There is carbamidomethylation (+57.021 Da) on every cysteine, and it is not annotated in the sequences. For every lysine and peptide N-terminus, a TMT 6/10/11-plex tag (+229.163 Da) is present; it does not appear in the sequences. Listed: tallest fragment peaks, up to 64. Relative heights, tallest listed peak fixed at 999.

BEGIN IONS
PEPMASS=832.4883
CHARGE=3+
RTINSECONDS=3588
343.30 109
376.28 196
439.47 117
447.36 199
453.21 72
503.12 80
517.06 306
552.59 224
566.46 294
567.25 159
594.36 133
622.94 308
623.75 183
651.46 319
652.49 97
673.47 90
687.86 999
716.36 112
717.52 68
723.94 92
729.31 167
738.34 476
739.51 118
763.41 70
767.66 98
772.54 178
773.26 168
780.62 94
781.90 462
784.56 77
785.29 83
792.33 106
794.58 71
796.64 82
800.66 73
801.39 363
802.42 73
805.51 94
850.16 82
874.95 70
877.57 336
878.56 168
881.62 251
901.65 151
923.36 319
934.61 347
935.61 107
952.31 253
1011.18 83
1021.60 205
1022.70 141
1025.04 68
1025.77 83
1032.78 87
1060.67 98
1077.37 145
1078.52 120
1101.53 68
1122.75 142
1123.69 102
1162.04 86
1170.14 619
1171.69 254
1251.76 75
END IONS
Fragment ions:
687.86 → b8++
738.34 → b9++
781.90 → b10++
934.61 → y7
877.57 → y6
923.36 → b13++
651.46 → y4
622.94 → b7++
517.06 → b5++
566.46 → b6++
1021.60 → y8
447.36 → y2
376.28 → y1
772.54 → b10-H2O++
878.56 → y6 iso1
1077.37 → y16++
1122.75 → y9
1022.70 → y8 iso1
594.36 → y3
439.47 → y6++
343.30 → b1
935.61 → y7 iso1
1123.69 → y9 iso1
1060.67 → b16++
652.49 → y4 iso1
780.62 → y5
1032.78 → b5
796.64 → y13++
1251.76 → y10
763.41 → y5-NH3
1025.04 → b15++
Sequence: IGFKQVLETSGPEGFAK
P(correct): 0.99
Error: +1.1 ppm
Cleavages seen: 14 of 16
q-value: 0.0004
Stretches of unproven order: G2-K4

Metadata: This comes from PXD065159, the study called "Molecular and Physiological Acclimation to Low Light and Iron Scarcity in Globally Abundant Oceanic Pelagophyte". The sample analysed here came from Pelagomonas calceolata. Sample details: strain: CCMP1756; material: cells; medium: Aquil synthetic seawater; mixed conditions: iron replete, deplete and resupply at high and low light, day and night, plus pooled reference; fraction: 9. Digested with trypsin. Fragmentation by CID; spectra measured on LTQ Orbitrap Velos. MS2 resolution: low (0.5 m/z tolerance).